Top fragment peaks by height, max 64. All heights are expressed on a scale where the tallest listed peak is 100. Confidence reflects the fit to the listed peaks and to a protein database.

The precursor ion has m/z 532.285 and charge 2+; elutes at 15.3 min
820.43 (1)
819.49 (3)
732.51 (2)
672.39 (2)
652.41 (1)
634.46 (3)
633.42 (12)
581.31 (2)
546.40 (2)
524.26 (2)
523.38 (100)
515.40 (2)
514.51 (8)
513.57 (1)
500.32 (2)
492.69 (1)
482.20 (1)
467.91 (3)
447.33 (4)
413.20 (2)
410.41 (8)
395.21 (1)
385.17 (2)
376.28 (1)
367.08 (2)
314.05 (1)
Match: EDSVSVATKK, 99%
Elemental formula: C44H78N12O18
Bonds covered: 6 of 9
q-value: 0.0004
Neutral mass: 1062.555 Da
Fragment ions:
820.43 (1) <y8 isotope>
819.49 (3) <y8>
732.51 (2) <unknown>
672.39 (2) <unknown>
652.41 (1) <unknown>
634.46 (3) <y6 isotope>
633.42 (12) <y6>
581.31 (2) <unknown>
546.40 (2) <y5>
524.26 (2) <unknown>
523.38 (100) <parent-H2O^2+>
515.40 (2) <unknown>
514.51 (8) <unknown>
513.57 (1) <unknown>
500.32 (2) <b5-H2O>
492.69 (1) <unknown>
482.20 (1) <unknown>
467.91 (3) <y9^2+>
447.33 (4) <y4>
413.20 (2) <b4-H2O>
410.41 (8) <y8^2+>
395.21 (1) <unknown>
385.17 (2) <unknown>
376.28 (1) <y3>
367.08 (2) <unknown>
314.05 (1) <unknown>

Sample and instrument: The sample derives from Clostridioides difficile 050-P50-2011. Sample conditions: material: cells (cytoplasmic proteome); genotype: wild type; treatment: high iron; dose: 15 µM iron; time: exponential growth phase; medium: Clostridium difficile minimal medium (CDMM). Enzyme used for proteolysis: trypsin. Peptides were fragmented with CID and the spectra were recorded on LTQ Orbitrap Elite. The fragment scans are low resolution (about ±0.5 m/z).